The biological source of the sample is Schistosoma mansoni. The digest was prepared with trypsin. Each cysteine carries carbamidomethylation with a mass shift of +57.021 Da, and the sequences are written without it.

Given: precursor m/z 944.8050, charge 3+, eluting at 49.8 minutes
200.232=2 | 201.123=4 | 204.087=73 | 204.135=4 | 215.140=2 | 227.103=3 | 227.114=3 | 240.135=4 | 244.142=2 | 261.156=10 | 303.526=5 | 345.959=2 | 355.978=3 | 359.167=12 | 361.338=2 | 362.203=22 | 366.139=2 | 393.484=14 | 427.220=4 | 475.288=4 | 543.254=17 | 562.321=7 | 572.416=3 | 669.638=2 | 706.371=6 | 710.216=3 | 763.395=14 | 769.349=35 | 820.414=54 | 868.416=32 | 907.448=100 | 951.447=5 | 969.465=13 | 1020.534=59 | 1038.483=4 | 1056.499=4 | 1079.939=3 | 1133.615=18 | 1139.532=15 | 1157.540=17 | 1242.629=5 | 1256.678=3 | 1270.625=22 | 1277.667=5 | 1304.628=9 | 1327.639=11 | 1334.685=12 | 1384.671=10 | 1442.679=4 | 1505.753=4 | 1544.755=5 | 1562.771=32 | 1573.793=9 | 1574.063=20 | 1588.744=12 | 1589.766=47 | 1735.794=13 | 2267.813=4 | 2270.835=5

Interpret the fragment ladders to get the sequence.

The precursor appears at m/z 944.8050 with charge 3+; its neutral mass is 2831.393 Da.

Reading the y ions from the C-terminus, with water plus a proton (19.018) as the start:
y2 204.135: +185.117 = a gap that may be G + K (this step gives no order)
y3 261.156: +57.021 = G
y4 362.203: +101.047 = T
y5 475.288: +113.085 = L/I
y6 562.321: +87.033 = S
y8 706.371: +144.050 = a gap that may be G + S (this step gives no order)
y9 763.395: +57.024 = G
y10 820.414: +57.019 = G
y11 907.448: +87.034 = S
y12 1020.534: +113.086 = L/I
y13 1133.615: +113.081 = L/I
y15 1277.667: +144.052 = a gap that may be G + S (this step gives no order)
y16 1334.685: +57.018 = G
y 1505.753: +171.068 = a gap that may be G + N (this step gives no order)
y 1562.771: +57.018 = G
From the last y ion to the whole peptide (MH+): 1269.63 = a gap (residues unknown)

Beginning at a proton (1.007), read the b ions from the N-terminus:
b2 244.142: +243.135 = a gap that may be D + K, or R + S (this step gives no order)
b3 359.167: +115.025 = D
b5 543.254: +184.087 = a gap that may be P + S (this step gives no order)
b7 769.349: +226.095 = a gap that may be E + P (this step gives no order)
b8 868.416: +99.067 = V
b9 969.465: +101.049 = T
b10 1056.499: +87.034 = S
b11 1157.540: +101.041 = T
b12 1270.625: +113.085 = L/I
b13 1327.639: +57.014 = G
b14 1384.671: +57.032 = G

From b 1384.671, y 1334.685 and the neutral mass: 114.05 = perhaps N, or G + G

So far the sequence reads [243.135]D[184.087][226.095]VTSTLGG[114.05]G[144.052]LLSGG[144.050]SLTG[185.117], with masses in place of the unread parts. Mass does not tell L from I, so L stands for either.

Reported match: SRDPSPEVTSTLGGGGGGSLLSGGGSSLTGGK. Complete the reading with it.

243.135 Da is SR, whose residues add up to 243.133.
184.087 Da is PS, whose residues add up to 184.085.
226.095 Da is PE, whose residues add up to 226.095.
114.05 Da is GG, whose residues add up to 114.043.
144.052 Da is GS, whose residues add up to 144.053.
144.050 Da is GS, whose residues add up to 144.053.
185.117 Da is GK, whose residues add up to 185.116.
The peptide's calculated mass is 2831.390 Da.

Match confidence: 0.99
Peak annotations: 201.12 internal VT; 204.14 y2; 215.14 internal TL; 227.10 internal PE; 227.11 b2-17; 244.14 b2; 261.16 y3; 359.17 b3; 362.20 y4; 427.22 internal PEVT; 475.29 y5; 543.25 b5; 562.32 y6; 706.37 y8; 763.40 y9; 769.35 b7; 820.41 y10; 868.42 b8; 907.45 y11; 951.45 b9-18; 969.47 b9; 1020.53 y12; 1038.48 b10-18; 1056.50 b10; 1133.62 y13; 1139.53 b11-18; 1157.54 b11; 1242.63 a12; 1270.63 b12; 1277.67 y15; 1327.64 b13; 1334.69 y16; 1384.67 b14; 1505.75 y19; 1544.76 y20-18; 1562.77 y20